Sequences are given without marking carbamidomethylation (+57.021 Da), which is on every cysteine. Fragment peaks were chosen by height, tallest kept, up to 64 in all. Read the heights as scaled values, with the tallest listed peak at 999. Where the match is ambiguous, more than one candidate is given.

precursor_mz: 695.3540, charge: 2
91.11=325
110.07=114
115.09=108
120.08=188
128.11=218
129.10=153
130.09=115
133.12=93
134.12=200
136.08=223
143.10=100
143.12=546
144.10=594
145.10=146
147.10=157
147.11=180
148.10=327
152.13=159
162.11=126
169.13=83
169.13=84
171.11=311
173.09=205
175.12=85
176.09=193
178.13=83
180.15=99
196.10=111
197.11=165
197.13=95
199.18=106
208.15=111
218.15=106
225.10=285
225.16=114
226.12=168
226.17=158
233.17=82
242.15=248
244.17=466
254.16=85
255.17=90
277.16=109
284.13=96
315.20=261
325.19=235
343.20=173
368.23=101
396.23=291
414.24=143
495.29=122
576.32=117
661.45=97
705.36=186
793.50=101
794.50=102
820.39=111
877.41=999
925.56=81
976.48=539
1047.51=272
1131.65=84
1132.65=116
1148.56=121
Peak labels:
y1 +K 147.11
y2 +P 244.17
y3 +A 315.20
y6 +GGF 576.32
y7 +E 705.36
y8 +D 820.39
y9 +G 877.41
y10 +V 976.48
y11 +A 1047.51
y12 +T 1148.56
b2 +GL 171.11
b3 +A 242.15
b4 +T 343.20
b5 +A 414.24
y1-H2O 129.10
y1-NH3 130.09
b4-H2O 325.19
b5-H2O 396.23
b6-H2O 495.29
a2 143.12
int. AT-CO 145.10
int. AT 173.09
immonium F 120.08
ID: GLATAVGDEGGFAPK - firm, 99%
Mods: none
Molecular formula: C61H96N16O21
Precursor error: -0.1 ppm
Explained intensity: 51%
Backbone bonds with an ion: 11 of 14
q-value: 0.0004
Order taken from the database: G1-L2, G10-F12

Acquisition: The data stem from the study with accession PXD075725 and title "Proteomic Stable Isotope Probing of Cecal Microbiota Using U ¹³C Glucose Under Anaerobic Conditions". Proteomic stable isotope probing was used to identify active members of mouse cecal microbiota that assimilate carbon from glucose. Cecal microbiota were incubated anaerobically in deoxygenated M9 medium with 100% U-13C glucose, and proteins were analysed by metaproteomics to measure 13C incorporation. Conditions of this sample: organism: mouse cecal microbiota; treatment: 100% U-13C glucose labelling; medium: deoxygenated M9 medium with 0.3 g/L sodium thioglycolate; setting: anaerobic incubation. The digesting enzyme was trypsin. Instrument used: Orbitrap Fusion Lumos. Fragmentation used: HCD.